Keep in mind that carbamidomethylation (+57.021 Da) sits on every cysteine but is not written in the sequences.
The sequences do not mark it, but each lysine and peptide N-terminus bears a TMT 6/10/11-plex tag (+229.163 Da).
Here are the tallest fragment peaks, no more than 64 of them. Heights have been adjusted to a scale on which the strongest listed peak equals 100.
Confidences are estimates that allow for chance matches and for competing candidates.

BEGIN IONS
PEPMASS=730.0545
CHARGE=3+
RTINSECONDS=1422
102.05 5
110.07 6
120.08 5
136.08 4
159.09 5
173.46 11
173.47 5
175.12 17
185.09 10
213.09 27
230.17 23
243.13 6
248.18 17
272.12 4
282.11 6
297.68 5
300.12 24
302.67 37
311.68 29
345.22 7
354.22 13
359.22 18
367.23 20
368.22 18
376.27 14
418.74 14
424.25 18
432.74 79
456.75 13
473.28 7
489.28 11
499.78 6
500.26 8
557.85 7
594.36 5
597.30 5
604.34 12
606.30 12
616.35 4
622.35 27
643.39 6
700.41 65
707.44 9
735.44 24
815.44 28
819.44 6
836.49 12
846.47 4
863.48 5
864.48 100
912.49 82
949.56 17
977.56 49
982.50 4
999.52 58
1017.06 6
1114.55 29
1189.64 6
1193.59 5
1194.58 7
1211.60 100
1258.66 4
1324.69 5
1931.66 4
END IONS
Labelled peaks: 102.05 -> imm. E; 110.07 -> imm. H; 175.12 -> y1; 185.09 -> SP internal; 213.09 -> PD internal; 230.17 -> intact tag; 243.13 -> LE internal; 282.11 -> PDS-H2O internal; 300.12 -> PDS internal; 302.67 -> b4-H2O²⁺; 311.68 -> b4²⁺; 359.22 -> b5-H2O²⁺; 367.23 -> b1; 368.22 -> b5²⁺; 424.25 -> b2; 432.74 -> b6²⁺; 456.75 -> y9²⁺; 473.28 -> y4; 489.28 -> b7²⁺; 500.26 -> y10²⁺; 594.36 -> a4; 597.30 -> y12-H2O²⁺; 604.34 -> b4-H2O; 606.30 -> y12²⁺; 622.35 -> b4; 643.39 -> y6; 700.41 -> y7; 707.44 -> a5; 735.44 -> b5; 815.44 -> y8; 836.49 -> a6; 846.47 -> b6-H2O; 864.48 -> b6; 912.49 -> y9; 949.56 -> a7; 977.56 -> b7; 982.50 -> y10-NH3; 999.52 -> y10; 1114.55 -> y11; 1189.64 -> b9; 1193.59 -> y12-H2O; 1194.58 -> y12-NH3; 1211.60 -> y12; 1258.66 -> b10-H2O; 1324.69 -> y13
Ranked matches:
* HGPTLELPDSPDGGLNALR, secure
Mods: only the fixed ones; Elemental formula: C92[13C]4H155N26[15N]O31; Calculated mass: 2187.1487 Da; Intensity explained: 88%; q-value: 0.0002; From protein: Uncharacterized protein (CTHT_0007650, G0RYR7); Location: 444-462; Species: Chaetomium thermophilum; Neutral mass: 2187.142 Da; Order not shown by the fragments: P3-T4, G14-L15, N16-L18

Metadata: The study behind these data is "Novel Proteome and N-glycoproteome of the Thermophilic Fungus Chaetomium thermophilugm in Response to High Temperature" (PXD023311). The sample under study is from Thermochaetoides thermophila. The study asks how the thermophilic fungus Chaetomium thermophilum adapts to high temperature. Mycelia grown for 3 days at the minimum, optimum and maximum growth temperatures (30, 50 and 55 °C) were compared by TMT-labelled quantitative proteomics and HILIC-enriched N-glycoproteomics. Sample details: strain: CGMCC 3.17990; material: mycelium; medium: CCM medium; time: 3 days growth; temperature: 30, 50 and 55 °C mixed in one TMT set; fraction: 14. The proteins underwent trypsin digestion. The peptide ions were fragmented by HCD; the mass spectrometer was Q Exactive Plus.